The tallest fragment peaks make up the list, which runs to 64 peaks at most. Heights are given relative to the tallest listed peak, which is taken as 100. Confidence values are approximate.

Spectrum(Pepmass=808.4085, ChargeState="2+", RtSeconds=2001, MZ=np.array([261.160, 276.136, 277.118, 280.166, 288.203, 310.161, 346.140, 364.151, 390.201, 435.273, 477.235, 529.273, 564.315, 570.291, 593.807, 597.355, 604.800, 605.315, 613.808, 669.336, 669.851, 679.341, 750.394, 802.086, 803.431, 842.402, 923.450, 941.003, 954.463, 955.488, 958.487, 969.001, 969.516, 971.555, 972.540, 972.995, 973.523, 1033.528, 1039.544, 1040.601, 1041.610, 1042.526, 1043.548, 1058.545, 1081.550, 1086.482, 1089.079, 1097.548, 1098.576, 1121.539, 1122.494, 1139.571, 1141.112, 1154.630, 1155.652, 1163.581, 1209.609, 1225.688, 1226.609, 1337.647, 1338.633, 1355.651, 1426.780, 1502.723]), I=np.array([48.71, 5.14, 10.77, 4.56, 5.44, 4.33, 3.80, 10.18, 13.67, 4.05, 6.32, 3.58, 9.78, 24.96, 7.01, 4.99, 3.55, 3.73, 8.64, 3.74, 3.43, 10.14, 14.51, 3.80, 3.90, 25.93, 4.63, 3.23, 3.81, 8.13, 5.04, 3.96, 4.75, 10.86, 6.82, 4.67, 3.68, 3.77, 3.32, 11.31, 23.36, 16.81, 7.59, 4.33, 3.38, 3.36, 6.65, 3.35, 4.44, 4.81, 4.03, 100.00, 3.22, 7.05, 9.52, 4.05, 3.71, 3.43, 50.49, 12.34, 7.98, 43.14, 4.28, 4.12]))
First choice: LFESPSLYDEFLR (good)
Elemental formula: C76H110N16O23; Precursor error: +5.9 ppm; Share of listed intensity explained: 65%; Observed mass: 1614.802 Da; Order not shown by the fragments: L12-R13
Explained peaks: 1139.571 [y9], 1226.609 [y10], 261.160 [b2], 1355.651 [y11], 842.402 [y6], 570.291 [y9(2+)], 1042.526 [y8], 390.201 [b3], 1337.647 [y11-H2O], 277.118 [FE internal], 364.151 [FES internal], 679.341 [y5], 564.315 [y4], 613.808 [y10(2+)], 955.488 [y7], 1338.633 [y11-NH3], 477.235 [b4], 288.203 [y2], 1502.723 [y12], 435.273 [y3], 346.140 [FES-H2O internal], 604.800 [y10-H2O(2+)]

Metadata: Organism: Myxococcus xanthus. Sample details: material: cells; treatment: biotin 100 µM and cephalexin 35 µg/ml; time: 4 h; medium: 1% CTT liquid medium; extract: streptavidin enrichment of biotinylated proteins, on-bead tryptic digest. Proteolytic enzyme: trypsin. Which instrument and fragmentation? Orbitrap Exploris 480 and HCD.